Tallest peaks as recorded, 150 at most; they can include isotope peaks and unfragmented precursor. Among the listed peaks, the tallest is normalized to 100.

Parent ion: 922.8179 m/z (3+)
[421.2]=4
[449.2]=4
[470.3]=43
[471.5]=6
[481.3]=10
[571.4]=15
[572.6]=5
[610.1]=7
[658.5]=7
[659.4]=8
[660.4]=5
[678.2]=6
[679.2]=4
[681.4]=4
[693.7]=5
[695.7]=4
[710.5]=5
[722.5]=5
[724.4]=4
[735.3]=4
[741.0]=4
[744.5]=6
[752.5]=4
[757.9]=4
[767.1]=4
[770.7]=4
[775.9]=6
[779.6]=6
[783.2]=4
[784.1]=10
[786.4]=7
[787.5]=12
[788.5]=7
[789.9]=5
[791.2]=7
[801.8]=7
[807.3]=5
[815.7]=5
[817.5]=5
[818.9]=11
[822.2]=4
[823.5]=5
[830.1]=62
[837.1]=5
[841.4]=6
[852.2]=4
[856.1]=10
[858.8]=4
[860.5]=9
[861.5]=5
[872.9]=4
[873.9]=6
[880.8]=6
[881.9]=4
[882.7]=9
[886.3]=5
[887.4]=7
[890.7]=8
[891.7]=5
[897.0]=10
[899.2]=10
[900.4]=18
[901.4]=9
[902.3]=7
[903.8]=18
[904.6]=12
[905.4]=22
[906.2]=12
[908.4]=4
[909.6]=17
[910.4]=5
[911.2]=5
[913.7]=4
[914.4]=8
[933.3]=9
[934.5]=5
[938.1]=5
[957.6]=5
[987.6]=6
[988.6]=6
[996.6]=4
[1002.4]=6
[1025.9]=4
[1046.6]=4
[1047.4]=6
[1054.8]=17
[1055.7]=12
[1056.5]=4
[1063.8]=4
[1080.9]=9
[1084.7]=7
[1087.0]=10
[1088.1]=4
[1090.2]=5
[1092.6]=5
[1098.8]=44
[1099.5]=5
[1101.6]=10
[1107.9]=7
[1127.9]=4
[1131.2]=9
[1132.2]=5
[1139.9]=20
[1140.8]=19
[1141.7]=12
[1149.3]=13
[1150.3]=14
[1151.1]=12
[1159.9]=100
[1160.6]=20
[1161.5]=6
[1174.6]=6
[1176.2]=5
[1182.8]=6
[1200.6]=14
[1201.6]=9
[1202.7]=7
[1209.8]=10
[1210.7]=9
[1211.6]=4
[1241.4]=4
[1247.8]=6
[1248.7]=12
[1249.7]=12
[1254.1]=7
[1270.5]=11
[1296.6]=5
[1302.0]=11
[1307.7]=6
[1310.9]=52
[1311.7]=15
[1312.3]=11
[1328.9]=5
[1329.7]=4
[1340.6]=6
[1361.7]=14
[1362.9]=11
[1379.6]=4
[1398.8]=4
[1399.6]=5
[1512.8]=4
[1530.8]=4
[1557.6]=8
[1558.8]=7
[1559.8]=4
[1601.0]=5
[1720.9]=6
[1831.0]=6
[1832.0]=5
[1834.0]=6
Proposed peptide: DLGYPIQLGSGVGAASAYLM[Oxidation]QSTPLIK
Estimated confidence: almost certain
Other possibilities: -
Chemical formula: C124H200N30O39S
Monoisotopic mass: 2765.4310 Da
Share of listed intensity explained: 36%
Bond coverage: 16 of 26
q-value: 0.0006
Protein match: alanine--glyoxylate transaminase (KP509_09G093100, A0A8T2U6I7)
Residues: 372-398
Species: Ceratopteris richardii
Precursor neutral mass: 2765.432 Da
Stretches of unproven order: D1-Y4, P5-I6, S10-G11, G13-A15, S16-A17, P24-I26
Peak annotations: 470.3 y4; 571.4 y5; 658.5 y6; 786.4 y7; 1046.6 y9; 1209.8 y10; 784.1 y15^2; 905.4 y18^2; 1054.8 y21^2; 1159.9 y23^2; 449.2 b4; 659.4 b6; 787.5 b7; 900.4 b8; 957.6 b9; 1101.6 b11; 1200.6 b12; 1399.6 b15; 1720.9 b18; 1834.0 b19; 1098.8 b22^2; 1149.3 b23^2; 1310.9 b26^2; 1139.9 b23-18^2; 471.5 y4 iso1; 788.5 b7 iso1; 901.4 b8 iso1; 1201.6 b12 iso1; 1210.7 y10 iso1

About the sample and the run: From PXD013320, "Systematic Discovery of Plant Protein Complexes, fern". The sample was sourced from Ceratopteris richardii. Recorded for this sample: run type: fraction series; material: frond extract; extract: native extract, size exclusion chromatography. The enzyme used for digestion was trypsin. The spectra were recorded on Orbitrap Fusion. The fragment scans are low resolution (about ±0.5 m/z).